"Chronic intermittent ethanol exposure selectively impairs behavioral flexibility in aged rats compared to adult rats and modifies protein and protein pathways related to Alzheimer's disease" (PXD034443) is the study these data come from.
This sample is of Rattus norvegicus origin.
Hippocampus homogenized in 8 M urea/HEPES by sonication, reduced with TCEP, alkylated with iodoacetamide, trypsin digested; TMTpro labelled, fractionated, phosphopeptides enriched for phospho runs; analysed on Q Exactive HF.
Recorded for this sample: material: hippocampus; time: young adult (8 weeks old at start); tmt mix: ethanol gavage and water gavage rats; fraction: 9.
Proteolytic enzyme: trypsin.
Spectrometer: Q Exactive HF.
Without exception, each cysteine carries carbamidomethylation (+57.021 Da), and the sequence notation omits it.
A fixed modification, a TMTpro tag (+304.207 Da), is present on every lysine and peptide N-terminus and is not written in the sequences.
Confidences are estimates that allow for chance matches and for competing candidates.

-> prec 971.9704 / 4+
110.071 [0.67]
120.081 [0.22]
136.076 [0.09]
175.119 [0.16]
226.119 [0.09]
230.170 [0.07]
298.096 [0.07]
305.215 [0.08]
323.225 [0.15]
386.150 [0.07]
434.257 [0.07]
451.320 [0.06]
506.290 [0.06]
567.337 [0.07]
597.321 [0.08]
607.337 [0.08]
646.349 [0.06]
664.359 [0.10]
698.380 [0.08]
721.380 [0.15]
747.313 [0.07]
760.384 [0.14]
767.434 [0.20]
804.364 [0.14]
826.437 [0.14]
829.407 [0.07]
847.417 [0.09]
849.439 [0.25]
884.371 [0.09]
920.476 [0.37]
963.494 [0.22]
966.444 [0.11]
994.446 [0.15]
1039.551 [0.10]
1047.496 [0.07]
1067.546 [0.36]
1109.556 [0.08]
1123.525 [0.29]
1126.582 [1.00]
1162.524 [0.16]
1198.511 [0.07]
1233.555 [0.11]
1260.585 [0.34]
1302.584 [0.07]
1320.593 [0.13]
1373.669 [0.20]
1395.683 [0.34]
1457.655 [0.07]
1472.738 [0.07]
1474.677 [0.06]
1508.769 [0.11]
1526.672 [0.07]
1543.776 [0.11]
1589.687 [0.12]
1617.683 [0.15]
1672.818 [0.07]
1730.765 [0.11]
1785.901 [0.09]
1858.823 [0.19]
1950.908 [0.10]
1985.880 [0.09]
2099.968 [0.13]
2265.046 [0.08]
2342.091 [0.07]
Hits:
* EYYSEADASHCIQQILEAVLHCHQMGVVHR (confidence 99%)
Mods: only the fixed ones | Calculated monoisotopic mass: 3883.8517 Da | Share of listed intensity explained: 48% | Backbone bonds with an ion: 24 of 29 | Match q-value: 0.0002
Fragment matches: 175.119 [y1], 567.337 [y5], 698.380 [y6], 826.437 [y7], 963.494 [y8], 1123.525 [y9], 1260.585 [y10], 1373.669 [y11], 1472.738 [y12], 1543.776 [y13], 1672.818 [y14], 1785.901 [y15], 434.257 [b1], 597.321 [b2], 760.384 [b3], 847.417 [b4], 1047.496 [b6], 1162.524 [b7], 1233.555 [b8], 1320.593 [b9], 1457.655 [b10], 1617.683 [b11], 1730.765 [b12], 1858.823 [b13], 2099.968 [b15], 2342.091 [b17], 829.407 [b4-H2O], 1302.584 [b9-H2O], 1589.687 [a11], 298.096 [HC internal], 110.071 [immonium H], 136.076 [immonium Y], 305.215 [tag ion]